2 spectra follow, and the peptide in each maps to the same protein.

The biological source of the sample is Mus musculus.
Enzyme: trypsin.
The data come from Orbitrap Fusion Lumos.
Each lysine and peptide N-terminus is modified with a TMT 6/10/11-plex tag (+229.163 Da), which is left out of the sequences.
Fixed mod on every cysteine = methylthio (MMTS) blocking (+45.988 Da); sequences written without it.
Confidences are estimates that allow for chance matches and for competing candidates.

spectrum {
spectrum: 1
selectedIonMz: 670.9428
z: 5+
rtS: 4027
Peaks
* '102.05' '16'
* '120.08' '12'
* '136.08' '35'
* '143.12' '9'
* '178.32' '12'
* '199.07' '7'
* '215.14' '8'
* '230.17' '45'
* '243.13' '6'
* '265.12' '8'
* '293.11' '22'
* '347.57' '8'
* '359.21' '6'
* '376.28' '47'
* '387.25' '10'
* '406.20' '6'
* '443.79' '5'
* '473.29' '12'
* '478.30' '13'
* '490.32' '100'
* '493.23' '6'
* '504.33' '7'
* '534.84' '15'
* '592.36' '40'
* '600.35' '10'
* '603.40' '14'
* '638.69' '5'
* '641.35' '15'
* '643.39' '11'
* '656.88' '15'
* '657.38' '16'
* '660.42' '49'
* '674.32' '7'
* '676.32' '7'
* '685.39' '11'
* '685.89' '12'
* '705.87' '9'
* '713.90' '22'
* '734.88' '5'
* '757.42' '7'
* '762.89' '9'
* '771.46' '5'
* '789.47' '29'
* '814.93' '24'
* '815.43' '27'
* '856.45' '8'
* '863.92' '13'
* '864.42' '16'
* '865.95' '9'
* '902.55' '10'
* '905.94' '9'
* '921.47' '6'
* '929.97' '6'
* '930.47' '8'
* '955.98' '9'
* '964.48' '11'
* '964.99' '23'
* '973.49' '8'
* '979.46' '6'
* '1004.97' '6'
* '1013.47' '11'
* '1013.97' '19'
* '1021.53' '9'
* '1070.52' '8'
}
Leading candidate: EGKLS(+79.97)LDEGGSDTESLYEIEGLNK
Probability: 0.99
Alternative assignments: -
Assigned peaks: 102.05 is imm E, 136.08 is imm Y, 215.14 is int EI-CO, 230.17 is whole tag, 243.13 is int EI, 265.12 is int YE-CO, 293.11 is int YE, 359.21 is b1, 376.28 is y1, 387.25 is b3++, 406.20 is int LYE, 443.79 is b4++, 473.29 is y2-NH3, 478.30 is b5-H3PO4++, 490.32 is y2, 493.23 is int ESLY, 534.84 is b6-H3PO4++, 592.36 is b7-H3PO4++, 603.40 is y3, 641.35 is b7++, 643.39 is y4-NH3, 656.88 is b8-H3PO4++, 657.38 is b8-H3PO4++ 13C, 660.42 is y4, 685.39 is b9-H3PO4++, 685.89 is b9-H3PO4++ 13C, 705.87 is b8++, 713.90 is b10-H3PO4++, 757.42 is b11-H3PO4++, 762.89 is b10++, 771.46 is y5-H2O, 789.47 is y5, 814.93 is b12-H3PO4++, 815.43 is b12-H3PO4++ 13C, 863.92 is b12++, 864.42 is b12++ 13C, 902.55 is y6, 905.94 is b13-NH3++, 929.97 is b14-H3PO4++, 930.47 is b14-H3PO4++ 13C, 973.49 is b15-H3PO4++, 1013.47 is b15-H2O++, 1013.97 is b15-NH3++, 1070.52 is b16-NH3++

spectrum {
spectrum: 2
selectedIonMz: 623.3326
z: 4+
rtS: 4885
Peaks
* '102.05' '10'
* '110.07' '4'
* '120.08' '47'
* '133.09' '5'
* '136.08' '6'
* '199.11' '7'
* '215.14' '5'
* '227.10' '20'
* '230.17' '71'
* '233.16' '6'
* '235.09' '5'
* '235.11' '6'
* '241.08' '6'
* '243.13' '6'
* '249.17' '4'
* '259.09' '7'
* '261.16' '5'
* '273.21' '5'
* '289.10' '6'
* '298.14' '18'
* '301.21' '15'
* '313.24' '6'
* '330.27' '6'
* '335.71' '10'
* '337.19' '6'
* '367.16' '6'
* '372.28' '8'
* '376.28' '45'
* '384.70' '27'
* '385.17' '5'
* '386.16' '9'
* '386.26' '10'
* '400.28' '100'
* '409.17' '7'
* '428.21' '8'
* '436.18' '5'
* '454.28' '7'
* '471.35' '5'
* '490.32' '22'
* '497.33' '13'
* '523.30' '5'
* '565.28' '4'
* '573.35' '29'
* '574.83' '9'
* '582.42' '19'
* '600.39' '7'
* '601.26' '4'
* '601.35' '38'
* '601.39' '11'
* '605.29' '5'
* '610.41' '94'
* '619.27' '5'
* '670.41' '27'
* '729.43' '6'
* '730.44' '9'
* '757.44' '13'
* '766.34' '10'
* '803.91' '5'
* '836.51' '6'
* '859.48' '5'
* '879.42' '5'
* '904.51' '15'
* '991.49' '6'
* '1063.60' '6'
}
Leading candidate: AVPIPEASSFFIFSPT(+79.97)NK
Probability: 0.99
Alternative assignments: -
Assigned peaks: 102.05 is imm E, 120.08 is imm F, 199.11 is int PE-CO, 227.10 is int PE, 230.17 is whole tag, 233.16 is int FI-CO, 235.11 is int SF, 261.16 is int FI, 273.21 is a1, 298.14 is int PEA, 301.21 is b1, 335.71 is y4-H3PO4++, 372.28 is a2, 376.28 is y1, 384.70 is y4++, 385.17 is int PEAS, 400.28 is b2, 428.21 is y5++, 490.32 is y2, 497.33 is b3, 573.35 is y3-H3PO4, 582.42 is a4, 610.41 is b4, 619.27 is int PEASSF, 670.41 is y4-H3PO4, 757.44 is y5-H3PO4, 836.51 is b6, 904.51 is y6-H3PO4, 1063.60 is b9-H2O

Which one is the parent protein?
Voltage-dependent L-type calcium channel subunit alpha-1S (Cacna1s, Q02789).